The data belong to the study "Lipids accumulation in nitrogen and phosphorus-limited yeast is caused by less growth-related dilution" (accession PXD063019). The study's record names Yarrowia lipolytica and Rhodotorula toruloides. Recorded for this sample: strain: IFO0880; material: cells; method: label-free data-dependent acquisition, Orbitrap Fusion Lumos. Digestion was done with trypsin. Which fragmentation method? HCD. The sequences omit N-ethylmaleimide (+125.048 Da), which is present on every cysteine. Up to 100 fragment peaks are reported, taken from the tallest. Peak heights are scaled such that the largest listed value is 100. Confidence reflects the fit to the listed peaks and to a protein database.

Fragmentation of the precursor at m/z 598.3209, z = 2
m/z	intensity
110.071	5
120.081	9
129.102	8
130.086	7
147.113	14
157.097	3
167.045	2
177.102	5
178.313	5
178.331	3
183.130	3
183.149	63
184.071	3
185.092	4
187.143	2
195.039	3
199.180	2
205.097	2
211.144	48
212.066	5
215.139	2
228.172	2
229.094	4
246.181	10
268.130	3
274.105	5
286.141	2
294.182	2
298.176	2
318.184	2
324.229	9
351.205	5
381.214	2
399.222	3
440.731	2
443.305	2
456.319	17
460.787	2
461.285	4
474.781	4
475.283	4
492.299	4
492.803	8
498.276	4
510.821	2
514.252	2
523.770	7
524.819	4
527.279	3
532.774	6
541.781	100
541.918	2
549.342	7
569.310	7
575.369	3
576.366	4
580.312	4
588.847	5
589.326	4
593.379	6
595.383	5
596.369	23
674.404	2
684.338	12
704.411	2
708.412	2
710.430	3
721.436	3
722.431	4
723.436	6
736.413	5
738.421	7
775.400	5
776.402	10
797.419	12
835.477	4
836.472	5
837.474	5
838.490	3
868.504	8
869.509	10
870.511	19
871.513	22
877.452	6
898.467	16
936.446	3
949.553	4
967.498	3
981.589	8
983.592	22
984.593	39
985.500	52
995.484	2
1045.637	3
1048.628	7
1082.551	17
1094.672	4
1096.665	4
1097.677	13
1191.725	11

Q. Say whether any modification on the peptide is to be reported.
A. None to report.

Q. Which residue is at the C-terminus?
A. Lysine, written K.

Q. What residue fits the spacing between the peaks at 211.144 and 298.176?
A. It works out to 87.032, which fits serine (S) (residue mass 87.032).

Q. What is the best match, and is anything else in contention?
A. LPSTLDAFGFK
Confidence in the match: secure

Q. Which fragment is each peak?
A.
| m/z | ion |
|---|---|
| 147.113 | y1 |
| 294.182 | y2 |
| 351.205 | y3 |
| 498.276 | y4 |
| 569.310 | y5 |
| 684.338 | y6 |
| 797.419 | y7 |
| 898.467 | y8 |
| 985.500 | y9 |
| 1082.551 | y10 |
| 541.781 | y10 2+ |
| 211.144 | b2 |
| 298.176 | b3 |
| 399.222 | b4 |
| 129.102 | y1-H2O |
| 130.086 | y1-NH3 |
| 440.731 | y8-H2O 2+ |
| 967.498 | y9-H2O |
| 532.774 | y10-H2O 2+ |
| 381.214 | b4-H2O |
| 183.149 | a2 |
| 157.097 | internal-PS-CO |
| 177.102 | internal-FG-CO |
| 185.092 | internal-PS |
| 187.143 | internal-TL-CO |
| 205.097 | internal-FG |
| 215.139 | internal-TL |
| 268.130 | internal-PST-H2O |
| 286.141 | internal-PST |
| 514.252 | internal-PSTLD |
| 120.081 | immonium F |

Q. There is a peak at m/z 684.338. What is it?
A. That's y6 at m/z 684.338, in other words the last 6 residues (DAFGFK), charge 1+.

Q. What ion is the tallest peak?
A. The peak at m/z 541.781 comes from y10 2+, that is, the last 10 residues (PSTLDAFGFK), charge 2+.

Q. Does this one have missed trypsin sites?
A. Zero missed sites.